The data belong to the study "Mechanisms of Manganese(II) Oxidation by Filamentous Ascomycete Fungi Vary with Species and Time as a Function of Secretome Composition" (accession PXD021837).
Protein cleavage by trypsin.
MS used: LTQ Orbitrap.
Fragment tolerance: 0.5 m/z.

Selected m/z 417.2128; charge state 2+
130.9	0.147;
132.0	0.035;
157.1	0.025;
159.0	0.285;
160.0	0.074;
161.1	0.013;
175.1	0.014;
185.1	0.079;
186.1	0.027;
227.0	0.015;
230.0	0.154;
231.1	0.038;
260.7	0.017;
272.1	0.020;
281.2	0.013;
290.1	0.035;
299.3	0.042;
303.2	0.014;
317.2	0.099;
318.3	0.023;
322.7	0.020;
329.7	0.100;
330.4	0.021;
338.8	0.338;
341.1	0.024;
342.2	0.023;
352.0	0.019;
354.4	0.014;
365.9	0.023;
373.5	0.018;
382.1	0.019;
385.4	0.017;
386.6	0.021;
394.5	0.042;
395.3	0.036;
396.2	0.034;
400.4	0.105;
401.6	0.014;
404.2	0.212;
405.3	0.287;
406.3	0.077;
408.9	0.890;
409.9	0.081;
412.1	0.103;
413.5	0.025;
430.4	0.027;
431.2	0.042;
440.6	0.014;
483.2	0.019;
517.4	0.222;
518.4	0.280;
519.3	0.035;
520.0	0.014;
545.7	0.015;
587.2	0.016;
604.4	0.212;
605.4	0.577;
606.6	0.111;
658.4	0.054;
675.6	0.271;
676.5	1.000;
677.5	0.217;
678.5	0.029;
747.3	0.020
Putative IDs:
- SAASLNS[+27.9949]R, probability 90%
Calculated mass: 832.4039 Da
Bonds covered: 5 of 7
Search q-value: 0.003
Protein match: Serine protease 1 (PRSS1, P00760)
Residues: 115-122
Precursor neutral mass: 832.411 Da
Stretches of unproven order: S1-A2, S7-R8
Assignments:
130.9	a2
157.1	y1-H2O
159.0	b2
230.0	b3
272.1	y2-H2O
290.1	y2
299.3	b4-H2O
317.2	b4
404.2	y3
430.4	b5
517.4	y4
604.4	y5
658.4	y6-NH3
675.6	y6